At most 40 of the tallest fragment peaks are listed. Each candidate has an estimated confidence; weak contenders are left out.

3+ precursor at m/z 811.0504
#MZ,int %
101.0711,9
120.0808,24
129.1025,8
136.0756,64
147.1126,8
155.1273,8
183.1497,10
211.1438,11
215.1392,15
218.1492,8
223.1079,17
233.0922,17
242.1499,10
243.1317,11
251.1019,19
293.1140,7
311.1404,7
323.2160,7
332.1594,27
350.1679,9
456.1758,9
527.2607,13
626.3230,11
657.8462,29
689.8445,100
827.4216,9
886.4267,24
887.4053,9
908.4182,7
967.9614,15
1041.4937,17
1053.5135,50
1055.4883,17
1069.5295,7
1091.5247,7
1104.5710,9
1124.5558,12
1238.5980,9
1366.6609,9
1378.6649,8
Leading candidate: YSVFYYEIQNAPEQAC[+57.0215]HLAK
Probability: 99%
PTMs: carbamidomethylation on C16 | Molecular formula: C111H159N27O33S | Calculated mass: 2430.1314 Da | Error: -0.8 ppm | Explained intensity: 60% | Backbone bonds with an ion: 11 of 19 | From protein: 14-3-3 protein gamma (YWHAG, P61981) | Position in protein: 179-198 | Observed mass: 2430.129 Da | Residues the ladder does not order: Y1-S2, Y6-I8, P12-E13, Q14-L18
Explained peaks:
- Imm-Q, 101.0711
- Imm-F, 120.0808
- y1-H2O+, 129.1025
- Imm-Y, 136.0756
- y1+, 147.1126
- y2+, 218.1492
- a2+, 223.1079
- b2-H2O+, 233.0922
- int(IQ), 242.1499
- b2+, 251.1019
- int(YE), 293.1140
- int(FY), 311.1404
- b3-H2O+, 332.1594
- b3+, 350.1679
- int(YYE), 456.1758
- y9++, 527.2607
- y7+, 827.4216
- y15++, 886.4267
- y16++, 967.9614
- y17++, 1041.4937
- y9+, 1053.5135
- y10+, 1124.5558
- y11+, 1238.5980
- y12+, 1366.6609

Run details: Sample species: Homo sapiens. FFPE tissue protein extraction, Super-SILAC spike-in standard, FASP digestion, SAX fractionation into 6 fractions, LC-MS/MS on Q Exactive. Conditions of this sample: material: prostate tissue (FFPE); method: Super-SILAC spike-in, Q Exactive; extract: whole cell protein extract, FASP, SAX fractionated. Fragment ions were generated by HCD.